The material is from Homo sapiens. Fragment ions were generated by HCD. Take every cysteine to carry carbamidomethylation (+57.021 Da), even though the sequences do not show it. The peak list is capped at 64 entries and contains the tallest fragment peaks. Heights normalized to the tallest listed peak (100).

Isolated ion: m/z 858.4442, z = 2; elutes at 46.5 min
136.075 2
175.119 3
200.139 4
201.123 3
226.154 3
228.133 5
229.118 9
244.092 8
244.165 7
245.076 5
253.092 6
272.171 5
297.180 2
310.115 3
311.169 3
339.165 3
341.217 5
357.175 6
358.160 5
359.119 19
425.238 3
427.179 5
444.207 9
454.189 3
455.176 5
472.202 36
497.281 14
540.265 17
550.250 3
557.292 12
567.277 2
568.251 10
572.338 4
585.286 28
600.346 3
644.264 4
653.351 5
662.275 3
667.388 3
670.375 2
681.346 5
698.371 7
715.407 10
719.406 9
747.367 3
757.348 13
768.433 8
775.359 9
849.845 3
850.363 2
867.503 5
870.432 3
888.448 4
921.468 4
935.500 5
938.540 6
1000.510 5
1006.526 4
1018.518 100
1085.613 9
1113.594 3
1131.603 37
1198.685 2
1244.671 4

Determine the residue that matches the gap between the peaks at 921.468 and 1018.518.
A residue mass of 97.053, that of proline (P), matches the observed gap of 97.050.

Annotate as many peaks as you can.
y2 +PK	244.165
y6	572.338
y7 +F	719.406
y9 +SD	921.468
y10 +P	1018.518
y11 +L	1131.603
b2 +ID	229.118
b3 +E	358.160
b4 +N	472.202
b5 +I	585.286
b6 +L	698.371
y2-H2O	226.154
y10-H2O	1000.510
y11-H2O	1113.594
b4-H2O	454.189
b4-NH3	455.176
b5-H2O	567.277
b6-NH3	681.346
a2	201.123
a4	444.207
a5	557.292
a6	670.375
internal-NI-CO	200.139
internal-NI	228.133
internal-EN	244.092
internal-DE	245.076
internal-ENI-H2O	339.165
internal-NIL	341.217
internal-ENI	357.175
internal-DEN	359.119

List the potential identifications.
1. IDENILPSDFGGTLPK - 99%

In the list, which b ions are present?
b2, b3, b4, b5 and b6.

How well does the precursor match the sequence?
Against the calculated m/z of 858.4462, the error is -2.3 ppm.

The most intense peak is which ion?
The peak at m/z 1018.518 is assigned to y10, which represents the last 10 residues (PSDFGGTLPK), charge 1+.